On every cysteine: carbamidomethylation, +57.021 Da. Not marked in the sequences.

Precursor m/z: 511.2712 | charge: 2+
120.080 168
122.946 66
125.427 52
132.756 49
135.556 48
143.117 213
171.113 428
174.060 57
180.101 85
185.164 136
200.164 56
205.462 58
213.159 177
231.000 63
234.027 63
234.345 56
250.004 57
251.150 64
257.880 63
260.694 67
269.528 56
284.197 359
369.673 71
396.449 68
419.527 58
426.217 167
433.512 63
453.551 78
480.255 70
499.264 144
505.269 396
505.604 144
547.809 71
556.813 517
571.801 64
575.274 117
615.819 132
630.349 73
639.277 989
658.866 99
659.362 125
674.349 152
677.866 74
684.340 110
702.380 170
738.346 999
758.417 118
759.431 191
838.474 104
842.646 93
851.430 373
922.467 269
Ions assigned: a2 (143.117); b2 (171.113); int. IV-CO (185.164); int. IV (213.159); b3 (284.197); y6^2+ (369.673); y7^2+ (426.217); y5-CH4SO (575.274); y5 (639.277); y6-CH4SO (674.349); y6 (738.346); y7 (851.430); y8 (922.467)
Best match: VAIVESTM[Oxidation]R
Confidence: good, 95%
Theoretical neutral mass: 1020.5274 Da; Mass error: +0.5 ppm; Intensity explained: 52%; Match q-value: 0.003; Protein match: Acetyl-CoA hydrolase (ACH1, P32316); Residues: 226-234; Taxon: Saccharomyces cerevisiae; Neutral mass: 1020.528 Da; Cleavage: one end was not made by the enzyme; Order not shown by the fragments: E5-R9

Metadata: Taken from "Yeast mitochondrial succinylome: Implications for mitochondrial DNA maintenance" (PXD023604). The sample material stems from Saccharomyces cerevisiae. The study maps lysine succinylation of proteins in purified mitochondria of Saccharomyces cerevisiae. Mitoplasts from wild type and an LSC1 deletion strain (succinyl-CoA ligase subunit) were analysed in biological triplicates, with anti-succinyllysine enrichment and a protein background aliquot. Conditions of this sample: material: mitochondria (mitoplasts); genotype: wild type; extract: anti-succinyllysine enrichment. The proteins underwent trypsin digestion. The measurements used LTQ Orbitrap Elite as the mass spectrometer and HCD for fragmentation.